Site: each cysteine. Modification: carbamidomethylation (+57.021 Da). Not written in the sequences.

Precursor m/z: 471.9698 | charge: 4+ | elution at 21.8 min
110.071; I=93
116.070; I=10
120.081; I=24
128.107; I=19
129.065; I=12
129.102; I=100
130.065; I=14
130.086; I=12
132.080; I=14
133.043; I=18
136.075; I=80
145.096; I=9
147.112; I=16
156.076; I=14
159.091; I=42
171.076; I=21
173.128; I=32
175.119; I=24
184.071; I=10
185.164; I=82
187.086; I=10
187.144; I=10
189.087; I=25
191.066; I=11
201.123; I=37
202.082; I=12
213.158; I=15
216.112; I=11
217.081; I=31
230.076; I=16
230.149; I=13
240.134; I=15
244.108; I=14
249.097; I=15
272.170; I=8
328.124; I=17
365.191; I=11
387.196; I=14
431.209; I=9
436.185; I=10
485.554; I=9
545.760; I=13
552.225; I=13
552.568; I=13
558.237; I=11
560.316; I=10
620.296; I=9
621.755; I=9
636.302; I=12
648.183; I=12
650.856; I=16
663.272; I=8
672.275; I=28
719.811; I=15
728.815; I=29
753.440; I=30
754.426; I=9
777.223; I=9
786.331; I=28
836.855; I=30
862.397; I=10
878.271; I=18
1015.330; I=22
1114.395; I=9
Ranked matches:
  LVTDLTKVHTECCHGD - high, 99%
Calculated mass: 1883.8506 Da; Precursor mass error: -0.3 ppm; Source protein: Albumin (ALB, P02768); Position in protein: 258-273; Organism: Homo sapiens; Measured neutral mass: 1883.850 Da
Annotated peaks:
110.071; I=93 H immonium
116.070; I=10 unknown
120.081; I=24 unknown
128.107; I=19 unknown
129.065; I=12 unknown
129.102; I=100 unknown
130.065; I=14 unknown
130.086; I=12 unknown
132.080; I=14 unknown
133.043; I=18 C(cam) immonium
136.075; I=80 unknown
145.096; I=9 unknown
147.112; I=16 unknown
156.076; I=14 unknown
159.091; I=42 unknown
171.076; I=21 unknown
173.128; I=32 unknown
175.119; I=24 unknown
184.071; I=10 unknown
185.164; I=82 a2
187.086; I=10 unknown
187.144; I=10 unknown
189.087; I=25 unknown
191.066; I=11 y2
201.123; I=37 unknown
202.082; I=12 unknown
213.158; I=15 b2
216.112; I=11 unknown
217.081; I=31 unknown
230.076; I=16 unknown
230.149; I=13 unknown
240.134; I=15 unknown
244.108; I=14 unknown
249.097; I=15 unknown
272.170; I=8 unknown
328.124; I=17 y3
365.191; I=11 unknown
387.196; I=14 unknown
431.209; I=9 TDLT internal
436.185; I=10 unknown
485.554; I=9 unknown
545.760; I=13 unknown
552.225; I=13 unknown
552.568; I=13 unknown
558.237; I=11 y14 3+
560.316; I=10 unknown
620.296; I=9 unknown
621.755; I=9 y10 2+
636.302; I=12 unknown
648.183; I=12 y5
650.856; I=16 unknown
663.272; I=8 y11-H2O 2+
672.275; I=28 y11 2+
719.811; I=15 y12-H2O 2+
728.815; I=29 y12 2+
753.440; I=30 b7-H2O
754.426; I=9 b7-NH3
777.223; I=9 y6
786.331; I=28 y13 2+
836.855; I=30 y14 2+
862.397; I=10 unknown
878.271; I=18 y7
1015.330; I=22 y8
1114.395; I=9 y9

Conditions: Sampled organism(s): Homo sapiens. Conditions of this sample: material: urine; clinical group: healthy; extract: protein fraction (ultrafiltration retentate, digested); fraction: fraction 7-9; method: LC-MS/MS, Q Exactive. The fragments were produced by HCD.